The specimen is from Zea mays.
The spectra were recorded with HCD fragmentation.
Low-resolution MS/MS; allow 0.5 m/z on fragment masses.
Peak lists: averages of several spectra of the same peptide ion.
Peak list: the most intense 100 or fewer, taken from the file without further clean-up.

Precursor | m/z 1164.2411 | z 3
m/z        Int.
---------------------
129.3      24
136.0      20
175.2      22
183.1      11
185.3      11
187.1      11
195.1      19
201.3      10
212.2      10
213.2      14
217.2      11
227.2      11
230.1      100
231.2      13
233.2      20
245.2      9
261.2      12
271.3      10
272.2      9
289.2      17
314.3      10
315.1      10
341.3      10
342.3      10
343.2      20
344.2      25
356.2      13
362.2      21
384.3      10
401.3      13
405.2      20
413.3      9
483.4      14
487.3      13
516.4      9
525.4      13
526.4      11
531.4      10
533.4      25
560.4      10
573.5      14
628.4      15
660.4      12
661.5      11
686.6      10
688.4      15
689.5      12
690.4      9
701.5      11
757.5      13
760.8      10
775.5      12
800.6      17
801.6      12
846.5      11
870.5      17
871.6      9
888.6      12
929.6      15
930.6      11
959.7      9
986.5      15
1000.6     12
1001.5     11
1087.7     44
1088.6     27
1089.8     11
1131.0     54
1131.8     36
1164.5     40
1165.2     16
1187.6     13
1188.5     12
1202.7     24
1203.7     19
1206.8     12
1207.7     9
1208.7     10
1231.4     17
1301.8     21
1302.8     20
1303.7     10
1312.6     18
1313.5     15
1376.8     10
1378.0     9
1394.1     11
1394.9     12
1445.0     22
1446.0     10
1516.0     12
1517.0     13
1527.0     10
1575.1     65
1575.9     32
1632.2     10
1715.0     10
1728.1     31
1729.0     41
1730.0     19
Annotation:
mz,ion
175.2,y1
516.4,y4
573.5,y5
686.6,y6
401.3,y7^2+
1088.6,y10
1203.7,y11
1302.8,y12
1729.0,y16
1187.6,y21^2+
1231.4,y22^2+
1445.0,y25^2+
1575.1,y27^2+
230.1,b2
343.2,b3
271.3,y2-17
213.2,b2-17
1131.0,y29^3+ or y20^2+
1394.1,y24^2+ or b24-18^2+
1089.8,y10 13C
1303.7,y12 13C
1730.0,y16 13C
Putative peptide: TQLPYTYYSLPFC(+57.02)KPDTIVDSAEN(+0.98)LGEVLR [firm]
Backbone bonds with an ion: 14 of 29; Order not shown by the fragments: T1-Q2, P4-Y5, T6-Y8, L10-K14, P15-I18, S21-E23, E27-L29